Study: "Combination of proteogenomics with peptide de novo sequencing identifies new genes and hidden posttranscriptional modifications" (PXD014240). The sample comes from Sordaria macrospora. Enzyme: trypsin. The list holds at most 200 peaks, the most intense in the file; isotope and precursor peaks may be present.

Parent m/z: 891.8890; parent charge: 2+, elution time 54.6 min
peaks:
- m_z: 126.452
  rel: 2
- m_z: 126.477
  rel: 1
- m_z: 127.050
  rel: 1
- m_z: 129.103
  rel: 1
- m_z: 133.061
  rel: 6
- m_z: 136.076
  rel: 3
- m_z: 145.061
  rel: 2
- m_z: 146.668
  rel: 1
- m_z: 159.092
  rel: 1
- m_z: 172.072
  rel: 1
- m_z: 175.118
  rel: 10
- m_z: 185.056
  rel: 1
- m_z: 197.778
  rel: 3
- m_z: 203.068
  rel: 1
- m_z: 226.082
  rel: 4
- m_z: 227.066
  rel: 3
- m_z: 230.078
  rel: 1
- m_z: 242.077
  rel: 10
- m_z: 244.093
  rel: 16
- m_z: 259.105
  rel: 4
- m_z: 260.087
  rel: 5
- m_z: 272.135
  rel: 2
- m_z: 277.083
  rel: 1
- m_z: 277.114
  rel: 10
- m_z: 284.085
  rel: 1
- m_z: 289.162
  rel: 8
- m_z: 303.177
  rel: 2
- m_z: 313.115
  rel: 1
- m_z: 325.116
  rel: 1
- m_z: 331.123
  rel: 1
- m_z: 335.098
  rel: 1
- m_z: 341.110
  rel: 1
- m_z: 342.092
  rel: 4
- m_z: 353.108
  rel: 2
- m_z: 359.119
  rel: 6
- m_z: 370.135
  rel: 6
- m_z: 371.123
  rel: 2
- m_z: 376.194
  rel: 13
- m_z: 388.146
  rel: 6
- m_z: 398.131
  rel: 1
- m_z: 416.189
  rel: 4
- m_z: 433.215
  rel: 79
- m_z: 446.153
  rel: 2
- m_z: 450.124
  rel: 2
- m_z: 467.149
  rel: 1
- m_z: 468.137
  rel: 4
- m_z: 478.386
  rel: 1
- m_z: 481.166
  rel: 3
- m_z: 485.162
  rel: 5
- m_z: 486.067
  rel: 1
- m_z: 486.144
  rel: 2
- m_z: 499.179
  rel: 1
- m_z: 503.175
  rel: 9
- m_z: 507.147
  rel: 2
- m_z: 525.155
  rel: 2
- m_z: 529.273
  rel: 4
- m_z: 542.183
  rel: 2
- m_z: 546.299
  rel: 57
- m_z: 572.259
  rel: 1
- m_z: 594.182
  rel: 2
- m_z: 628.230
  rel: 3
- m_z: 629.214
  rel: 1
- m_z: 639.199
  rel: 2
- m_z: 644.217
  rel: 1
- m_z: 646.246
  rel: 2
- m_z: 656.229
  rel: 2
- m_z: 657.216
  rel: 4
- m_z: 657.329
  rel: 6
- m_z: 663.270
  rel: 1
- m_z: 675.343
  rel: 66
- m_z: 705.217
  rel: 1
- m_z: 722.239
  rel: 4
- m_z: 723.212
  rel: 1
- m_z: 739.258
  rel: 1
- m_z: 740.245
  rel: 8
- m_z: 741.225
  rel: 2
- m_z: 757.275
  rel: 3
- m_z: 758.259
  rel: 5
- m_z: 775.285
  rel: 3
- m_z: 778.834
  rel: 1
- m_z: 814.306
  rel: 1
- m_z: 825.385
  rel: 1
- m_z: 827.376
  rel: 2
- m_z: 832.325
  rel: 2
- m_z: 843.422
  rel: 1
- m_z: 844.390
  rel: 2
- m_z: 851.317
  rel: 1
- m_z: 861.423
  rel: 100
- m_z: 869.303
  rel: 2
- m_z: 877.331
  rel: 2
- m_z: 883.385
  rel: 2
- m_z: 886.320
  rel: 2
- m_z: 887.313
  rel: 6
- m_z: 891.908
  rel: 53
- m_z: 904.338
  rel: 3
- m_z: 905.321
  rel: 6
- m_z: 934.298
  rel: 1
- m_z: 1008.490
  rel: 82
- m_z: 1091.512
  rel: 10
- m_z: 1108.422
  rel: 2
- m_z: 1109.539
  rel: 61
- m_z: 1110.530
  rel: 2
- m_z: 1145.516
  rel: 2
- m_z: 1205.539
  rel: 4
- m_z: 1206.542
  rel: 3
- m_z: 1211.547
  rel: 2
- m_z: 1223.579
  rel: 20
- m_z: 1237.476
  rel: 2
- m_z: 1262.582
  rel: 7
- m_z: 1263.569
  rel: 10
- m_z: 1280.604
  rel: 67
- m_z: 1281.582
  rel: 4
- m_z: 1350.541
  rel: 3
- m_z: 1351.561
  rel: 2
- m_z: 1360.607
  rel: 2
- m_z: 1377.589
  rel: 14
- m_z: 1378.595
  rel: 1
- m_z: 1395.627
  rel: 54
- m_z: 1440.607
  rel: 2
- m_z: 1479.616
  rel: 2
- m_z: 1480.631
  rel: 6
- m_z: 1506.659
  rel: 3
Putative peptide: GSDQDGNTFWELGSNR
P(correct): 99%
Precursor mass error: +1.6 ppm; Intensity explained: 76%; Backbone bonds with an ion: 14 of 15; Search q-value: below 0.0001
Marked peaks:
mz,ion
175.118,y1
289.162,y2
376.194,y3
433.215,y4
546.299,y5
675.343,y6
861.423,y7
1008.490,y8
1109.539,y9
1223.579,y10
1280.604,y11
1395.627,y12
145.061,b2
260.087,b3
388.146,b4
503.175,b5
775.285,b8
1237.476,b11
272.135,y2-17
416.189,y4-17
529.273,y5-17
657.329,y6-18
844.390,y7-17
1262.582,y11-18
1263.569,y11-17
1506.659,y13-17
127.050,b2-18
242.077,b3-18
370.135,b4-18
371.123,b4-17
485.162,b5-18
486.144,b5-17
542.183,b6-18
656.229,b7-18
657.216,b7-17
757.275,b8-18
758.259,b8-17
904.338,b9-18
905.321,b9-17
172.072,int GN
185.056,int SD-18
203.068,int SD
244.093,int DQ
259.105,int GSN
313.115,int SDQ-18
331.123,int SDQ
359.119,int DQD
446.153,int SDQD
159.092,immonium W